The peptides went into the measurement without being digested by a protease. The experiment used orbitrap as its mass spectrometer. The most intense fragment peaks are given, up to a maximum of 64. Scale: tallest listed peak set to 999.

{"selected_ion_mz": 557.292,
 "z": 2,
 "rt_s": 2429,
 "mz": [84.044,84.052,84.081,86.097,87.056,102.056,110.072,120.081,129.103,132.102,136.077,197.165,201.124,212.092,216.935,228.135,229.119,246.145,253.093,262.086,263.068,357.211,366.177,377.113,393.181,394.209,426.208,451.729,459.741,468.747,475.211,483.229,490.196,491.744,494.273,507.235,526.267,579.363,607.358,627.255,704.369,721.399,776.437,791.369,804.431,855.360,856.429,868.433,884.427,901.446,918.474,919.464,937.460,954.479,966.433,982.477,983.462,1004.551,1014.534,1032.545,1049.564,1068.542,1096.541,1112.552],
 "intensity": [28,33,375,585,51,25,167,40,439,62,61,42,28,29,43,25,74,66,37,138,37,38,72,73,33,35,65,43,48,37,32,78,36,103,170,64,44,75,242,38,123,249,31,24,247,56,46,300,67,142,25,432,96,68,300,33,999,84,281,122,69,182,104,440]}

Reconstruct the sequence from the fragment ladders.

Precursor at m/z 557.292 and 2+, hence neutral mass 1112.569 Da.

y-ion ladder, read starting at the C-terminus, from H2O plus a proton (19.018):
y1 132.102: +113.084 = L/I
y2 246.145: +114.043 = N
y3 393.181: +147.036 = M(+15.99)
From the final y ion to the whole peptide (MH+): 720.40 = an open gap

With a proton (1.007) as the starting point, the b ladder from the N-terminus reads:
b? 357.211: +356.204 = an open gap
b? 494.273: +137.062 = H
b? 607.358: +113.085 = L/I
b? 721.399: +114.041 = N
b? 868.433: +147.034 = M(+15.99)
b? 982.477: +114.044 = N
Beyond the last b ion, up to the whole peptide (MH+, less water): 113.09 = L/I

That gives [356.204]HLNM(ox)NL; these steps do not settle the rest. Read L as L or I.

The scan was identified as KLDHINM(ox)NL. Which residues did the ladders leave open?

356.204 = KLD (calculated 356.206)
Calculated mass 1112.565 Da; observed 1112.569 Da.

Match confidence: 99%
Labelled peaks:
84.08	imm. K-NH3
86.10	imm. L/I
87.06	imm. N
110.07	imm. H
132.10	y1
228.14	y2-H2O
229.12	y2-NH3
246.15	y2
357.21	b3
366.18	internal LDH
393.18	y3
426.21	b7-NH3++
483.23	b8-NH3++
490.20	y4-NH3
491.74	b8++
494.27	b4
579.36	a5
607.36	b5
704.37	b6-NH3
721.40	b6
855.36	y7-NH3
868.43	b7
954.48	a8
982.48	b8